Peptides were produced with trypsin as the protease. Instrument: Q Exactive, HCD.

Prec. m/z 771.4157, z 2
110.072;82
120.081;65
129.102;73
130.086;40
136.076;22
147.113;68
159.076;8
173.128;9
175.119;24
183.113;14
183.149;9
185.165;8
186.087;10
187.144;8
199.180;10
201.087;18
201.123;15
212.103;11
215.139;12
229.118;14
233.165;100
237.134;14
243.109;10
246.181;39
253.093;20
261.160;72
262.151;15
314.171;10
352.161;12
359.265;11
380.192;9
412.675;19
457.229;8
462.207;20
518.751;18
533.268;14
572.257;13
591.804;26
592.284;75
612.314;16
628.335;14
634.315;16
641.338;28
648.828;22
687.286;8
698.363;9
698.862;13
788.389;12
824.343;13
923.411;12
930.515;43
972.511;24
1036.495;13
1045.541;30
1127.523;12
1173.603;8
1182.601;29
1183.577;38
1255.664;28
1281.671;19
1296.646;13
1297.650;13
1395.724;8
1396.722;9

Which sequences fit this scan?
FIVHDWRNDIVK
P(correct): 99%
Other candidates: -

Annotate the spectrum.
immonium H (110.072), immonium F (120.081), y1-H2O (129.102), y1-NH3 (130.086), y1 (147.113), int DI-CO (201.123), int DI (229.118), a2 (233.165), int VH (237.134), y2 (246.181), int HD (253.093), b2 (261.160), int VHD (352.161), y3 (359.265), int WRN (457.229), int DWRN (572.257), y9^2 (591.804), b9^2 (592.284), b5 (612.314), y10^2 (641.338), b10^2 (648.828), b11^2 (698.363), b11^2 isotope (698.862), y7 (930.515), y8 (1045.541), y9 (1182.601), y10 (1281.671), b10 (1296.646), b10 isotope (1297.650), b11 (1395.724), b11 isotope (1396.722)

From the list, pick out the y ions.
y1, y2, y3, y7, y8, y9 and y10.

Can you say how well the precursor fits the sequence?
The mass error is +1.2 ppm, as the calculated m/z is 771.4148.

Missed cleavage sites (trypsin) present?
1, after R7.

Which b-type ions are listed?
b2, b5, b9, b10 and b11.